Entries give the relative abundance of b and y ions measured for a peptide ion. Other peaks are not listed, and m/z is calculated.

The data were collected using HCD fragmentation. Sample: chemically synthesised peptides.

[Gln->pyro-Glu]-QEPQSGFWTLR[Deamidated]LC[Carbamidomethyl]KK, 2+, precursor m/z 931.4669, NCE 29
[147.113]=14 = y1 / [275.208]=30 = y2 / [338.135]=28 = b3 / [435.238]=58 = y3 / [466.193]=32 = b4 / [548.323]=100 = y4 / [553.225]=12 = b5 / [610.247]=15 = b6 / [655.358]=9 = y10(2+) / [698.874]=16 = y11(2+)
[705.408]=37 = y5 / [757.315]=49 = b7 / [811.430]=64 = y13(2+) / [818.492]=12 = y6 / [919.539]=51 = y7 / [1105.619]=51 = y8 / [1252.687]=14 = y9 / [1309.708]=27 = y10 / [1396.741]=16 = y11

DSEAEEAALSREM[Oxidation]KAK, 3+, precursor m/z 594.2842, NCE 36
[147.113]=22 = y1 / [203.066]=56 = b2 / [218.150]=36 = y2 / [332.109]=30 = b3 / [346.245]=9 = y3 / [403.146]=13 = b4 / [433.232]=7 = y7(2+) / [489.774]=18 = y8(2+) / [525.292]=28 = y9(2+) / [532.189]=1 = b5
[560.811]=55 = y10(2+) / [622.323]=1 = y5 / [625.332]=58 = y11(2+) / [689.853]=66 = y12(2+) / [725.372]=100 = y13(2+) / [778.424]=4 = y6 / [789.893]=29 = y14(2+) / [865.456]=14 = y7 / [978.540]=12 = y8 / [1049.577]=11 = y9
[1120.614]=10 = y10 / [1249.657]=3 = y11

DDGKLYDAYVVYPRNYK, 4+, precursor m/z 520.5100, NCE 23
[147.113]=2 = y1 / [231.061]=15 = b2 / [339.190]=5 = y5(2+) / [346.863]=5 = y8(3+) / [401.217]=18 = y9(3+) / [404.180]=9 = b7(2+) / [416.178]=1 = b4 / [420.722]=17 = y6(2+) / [424.896]=1 = y10(3+) / [439.698]=5 = b8(2+)
[470.256]=61 = y7(2+) / [519.790]=100 = y8(2+) / [529.262]=6 = b5 / [597.986]=2 = y14(3+) / [601.322]=68 = y9(2+) / [616.993]=60 = y15(3+) / [636.840]=24 = y10(2+) / [655.335]=16 = y16(3+) / [677.373]=15 = y5 / [692.325]=6 = b6
[694.354]=20 = y11(2+) / [775.886]=6 = y12(2+) / [807.352]=19 = b7 / [832.428]=11 = y13(2+) / [840.436]=9 = y6 / [878.389]=28 = b8 / [939.505]=5 = y7 / [1041.452]=7 = b9